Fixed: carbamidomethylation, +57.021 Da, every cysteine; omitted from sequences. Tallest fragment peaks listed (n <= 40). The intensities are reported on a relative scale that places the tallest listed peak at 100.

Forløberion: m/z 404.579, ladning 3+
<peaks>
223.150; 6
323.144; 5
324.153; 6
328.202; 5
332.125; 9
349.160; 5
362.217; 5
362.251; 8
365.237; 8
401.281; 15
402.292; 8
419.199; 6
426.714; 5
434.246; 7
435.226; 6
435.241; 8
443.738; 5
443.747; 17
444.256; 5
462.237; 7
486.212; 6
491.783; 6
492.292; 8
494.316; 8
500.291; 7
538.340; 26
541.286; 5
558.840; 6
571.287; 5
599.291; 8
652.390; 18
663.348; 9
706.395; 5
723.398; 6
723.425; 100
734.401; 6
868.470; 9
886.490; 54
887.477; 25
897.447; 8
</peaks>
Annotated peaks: 401.281 = y3 +LLR, 538.340 = y4 +H, 652.390 = y5 +N, 723.425 = y6 +A, 362.217 = y6 2+, 886.490 = y7 +Y, 443.747 = y7 2+, 500.291 = y8 2+ +I, 706.395 = y6-NH3, 435.241 = y7-NH3 2+, 491.783 = y8-NH3 2+, 323.144 = ANH internal, 462.237 = IYAN internal, 486.212 = YANH internal
Peptide candidates:
- IVIYANHLLR	99%
Modified residues: none | Elemental formula: C57H94N16O13 | Monoisotopic mass: 1210.7186 Da | Explained intensity: 60% | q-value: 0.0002 | Organism: Candidatus Lokiarchaeum | Order taken from the database: I1-V2, L8-R10

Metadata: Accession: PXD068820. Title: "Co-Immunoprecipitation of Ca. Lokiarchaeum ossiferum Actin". In terms of species, the sample is from Candidatus Lokiarchaeum ossiferum. Recorded for this sample: material: formaldehyde-crosslinked cell lysate; treatment: anti-Lokiactin antibody pull-down; extract: immunoprecipitation, on-bead digest. Protease: trypsin. Note that the instrument was timsTOF HT.